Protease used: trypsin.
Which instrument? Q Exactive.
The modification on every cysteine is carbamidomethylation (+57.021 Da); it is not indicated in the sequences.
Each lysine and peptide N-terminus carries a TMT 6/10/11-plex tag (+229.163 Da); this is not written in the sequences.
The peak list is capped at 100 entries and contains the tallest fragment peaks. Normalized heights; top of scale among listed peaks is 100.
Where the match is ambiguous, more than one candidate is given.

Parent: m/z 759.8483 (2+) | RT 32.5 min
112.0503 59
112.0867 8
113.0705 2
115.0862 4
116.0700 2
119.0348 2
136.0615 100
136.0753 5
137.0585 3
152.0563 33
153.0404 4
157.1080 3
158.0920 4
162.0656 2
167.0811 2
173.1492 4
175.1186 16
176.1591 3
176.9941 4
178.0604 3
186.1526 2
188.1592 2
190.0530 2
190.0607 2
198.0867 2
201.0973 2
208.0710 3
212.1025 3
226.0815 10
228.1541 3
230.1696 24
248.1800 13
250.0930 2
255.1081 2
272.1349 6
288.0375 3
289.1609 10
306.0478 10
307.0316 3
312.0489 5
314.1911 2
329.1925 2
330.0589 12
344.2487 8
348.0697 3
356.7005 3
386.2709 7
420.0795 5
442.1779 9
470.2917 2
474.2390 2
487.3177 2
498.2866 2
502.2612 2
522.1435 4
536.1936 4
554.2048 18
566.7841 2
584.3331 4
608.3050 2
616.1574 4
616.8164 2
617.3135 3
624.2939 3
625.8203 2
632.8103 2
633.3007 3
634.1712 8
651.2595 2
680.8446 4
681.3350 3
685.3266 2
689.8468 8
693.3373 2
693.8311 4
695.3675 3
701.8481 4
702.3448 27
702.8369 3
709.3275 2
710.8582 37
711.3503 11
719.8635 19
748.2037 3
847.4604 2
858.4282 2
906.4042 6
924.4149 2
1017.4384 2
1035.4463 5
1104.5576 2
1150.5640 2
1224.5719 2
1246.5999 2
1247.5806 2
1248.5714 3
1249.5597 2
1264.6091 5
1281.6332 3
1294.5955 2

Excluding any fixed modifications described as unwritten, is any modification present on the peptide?
Yes. To be listed: phosphorylation on S3.

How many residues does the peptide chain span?
The peptide has 9 residues.

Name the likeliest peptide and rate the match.
RES[Phospho]QYQENR (almost certain)

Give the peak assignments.
175.1186 → y1
289.1609 → y2
709.3275 → y5
386.2709 → b1
157.1080 → y1-H2O
158.0920 → y1-NH3
272.1349 → y2-NH3
906.4042 → y7-H3PO4
1035.4463 → y8-H3PO4
498.2866 → b2-NH3
584.3331 → b3-H3PO4
356.7005 → b4-H3PO4^2+
502.2612 → b6-H3PO4^2+
566.7841 → b7-H3PO4^2+
1246.5999 → b8-H3PO4
487.3177 → a2
710.8582 → p-H3PO4^2+
112.0867 → imm(R-NH3)
136.0753 → imm(Y)
230.1696 → whole tag